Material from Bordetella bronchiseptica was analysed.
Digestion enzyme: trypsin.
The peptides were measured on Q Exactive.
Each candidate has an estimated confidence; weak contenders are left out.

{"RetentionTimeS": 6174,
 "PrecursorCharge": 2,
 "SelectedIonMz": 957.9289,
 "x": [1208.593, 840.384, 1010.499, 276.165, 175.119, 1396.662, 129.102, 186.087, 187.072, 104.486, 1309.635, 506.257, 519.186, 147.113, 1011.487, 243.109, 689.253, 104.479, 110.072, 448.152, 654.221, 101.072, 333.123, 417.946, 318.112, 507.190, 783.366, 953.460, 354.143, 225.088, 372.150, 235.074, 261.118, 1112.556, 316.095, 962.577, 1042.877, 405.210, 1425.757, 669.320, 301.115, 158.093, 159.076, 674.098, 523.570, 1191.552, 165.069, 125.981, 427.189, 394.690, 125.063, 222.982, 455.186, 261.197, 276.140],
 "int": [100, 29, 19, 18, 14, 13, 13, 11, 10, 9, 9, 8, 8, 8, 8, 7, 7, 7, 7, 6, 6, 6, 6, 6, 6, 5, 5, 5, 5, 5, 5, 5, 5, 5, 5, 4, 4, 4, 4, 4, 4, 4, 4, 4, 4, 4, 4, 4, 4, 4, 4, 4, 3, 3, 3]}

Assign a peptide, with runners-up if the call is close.
ADGQM[+15.9949]STPTGIGNYTETR
Certainty: very high

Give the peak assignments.
1208.59: y11; 840.38: y7; 1010.50: y9; 276.17: y2; 175.12: y1; 1396.66: y13; 186.09: GQ internal; 187.07: b2; 1309.64: y12; 506.26: y4; 519.19: b5; 689.25: b7-H2O; 448.15: DGQM[+15.9949] internal; 101.07: imm(Q); 333.12: GQM[+15.9949] internal; 783.37: y6; 953.46: y8; 354.14: b4-H2O; 372.15: b4; 235.07: M[+15.9949]S internal; 405.21: y3; 669.32: y5; 301.12: DGQ internal; 158.09: y1-NH3; 159.08: a2; 1191.55: y11-NH3; 455.19: b5-CH4SO

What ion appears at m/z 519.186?
At m/z 519.186: b5, corresponding to the first 5 residues (ADGQM), charge 1+.

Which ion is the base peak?
m/z 1208.593, ion y11, the last 11 residues (PTGIGNYTETR), charge 1+.

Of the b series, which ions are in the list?
b2, b4 and b5.